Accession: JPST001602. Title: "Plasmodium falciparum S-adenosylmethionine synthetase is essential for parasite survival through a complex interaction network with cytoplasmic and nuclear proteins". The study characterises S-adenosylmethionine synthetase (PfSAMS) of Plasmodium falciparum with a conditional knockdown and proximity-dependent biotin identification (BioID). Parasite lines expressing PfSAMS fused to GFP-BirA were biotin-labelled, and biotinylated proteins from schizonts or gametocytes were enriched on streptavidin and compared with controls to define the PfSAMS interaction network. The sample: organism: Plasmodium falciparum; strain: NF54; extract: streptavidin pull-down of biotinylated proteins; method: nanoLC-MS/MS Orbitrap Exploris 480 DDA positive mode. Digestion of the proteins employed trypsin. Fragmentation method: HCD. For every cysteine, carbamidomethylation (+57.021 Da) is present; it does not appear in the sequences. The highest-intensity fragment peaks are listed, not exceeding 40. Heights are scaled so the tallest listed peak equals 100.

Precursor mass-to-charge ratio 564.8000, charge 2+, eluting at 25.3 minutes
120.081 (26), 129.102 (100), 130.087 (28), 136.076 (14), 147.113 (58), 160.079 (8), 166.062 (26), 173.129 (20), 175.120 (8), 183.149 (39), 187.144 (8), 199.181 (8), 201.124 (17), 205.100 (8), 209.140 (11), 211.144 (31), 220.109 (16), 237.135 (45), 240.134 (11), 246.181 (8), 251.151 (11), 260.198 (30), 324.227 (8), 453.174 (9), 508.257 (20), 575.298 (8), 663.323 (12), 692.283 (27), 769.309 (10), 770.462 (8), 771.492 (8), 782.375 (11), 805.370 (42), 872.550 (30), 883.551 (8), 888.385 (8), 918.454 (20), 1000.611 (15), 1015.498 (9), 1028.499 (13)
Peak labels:
147.113: y1+ +K
692.283: y7+
805.370: y8+ +I
918.454: y9+ +I
1015.498: y10+ +P
508.257: y10++
211.144: b2+ +IP
324.227: b3+ +I
129.102: y1-H2O+
130.087: y1-NH3+
183.149: a2+
ID: IPIIGDDGNSK (prob. 0.99)
Modifications: none
Cleavages seen: 5 of 10
Stretches of unproven order: G5-S10